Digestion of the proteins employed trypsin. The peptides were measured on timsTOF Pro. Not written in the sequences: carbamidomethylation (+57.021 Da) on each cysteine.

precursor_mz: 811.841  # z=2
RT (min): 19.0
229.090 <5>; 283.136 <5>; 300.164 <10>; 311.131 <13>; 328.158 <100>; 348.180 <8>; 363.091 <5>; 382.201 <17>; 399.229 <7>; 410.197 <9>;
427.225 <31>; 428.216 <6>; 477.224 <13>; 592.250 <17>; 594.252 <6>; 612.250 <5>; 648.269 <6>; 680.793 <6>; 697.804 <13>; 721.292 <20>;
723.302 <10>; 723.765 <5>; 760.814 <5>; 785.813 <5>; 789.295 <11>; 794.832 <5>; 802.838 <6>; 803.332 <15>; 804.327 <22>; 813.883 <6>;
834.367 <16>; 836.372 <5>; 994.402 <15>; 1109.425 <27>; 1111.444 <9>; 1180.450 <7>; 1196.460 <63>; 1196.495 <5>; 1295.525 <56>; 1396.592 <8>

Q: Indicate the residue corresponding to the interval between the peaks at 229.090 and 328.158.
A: The residue mass of valine (V) is 99.068, which matches the gap of 99.068.

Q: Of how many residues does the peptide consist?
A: Length: 14 residues.

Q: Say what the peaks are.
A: b3 = 328.16, y10 = 1196.46, y11 = 1295.53, b4 = 427.23, y9 = 1109.43, y6 = 721.29, y5 = 592.25, y7 = 834.37, parent-17(2+) = 803.33, y8 = 994.40, y12(2+) = 697.80, y4 = 477.22, b3-17 = 311.13, a3 = 300.16, b4-17 = 410.20, y3 = 348.18, a4 = 399.23, y11(2+) = 648.27, parent-18(2+) = 802.84, int. SDC = 363.09, b2 = 229.09, b6-17 = 612.25

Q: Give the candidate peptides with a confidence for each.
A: NNVVSDCLEDESNK (99%)

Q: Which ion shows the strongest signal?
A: Peak m/z 328.158 -> b3: the first 3 residues (NNV), charge 1+.

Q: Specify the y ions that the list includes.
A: y3, y4, y5, y6, y7, y8, y9, y10, y11 and y12.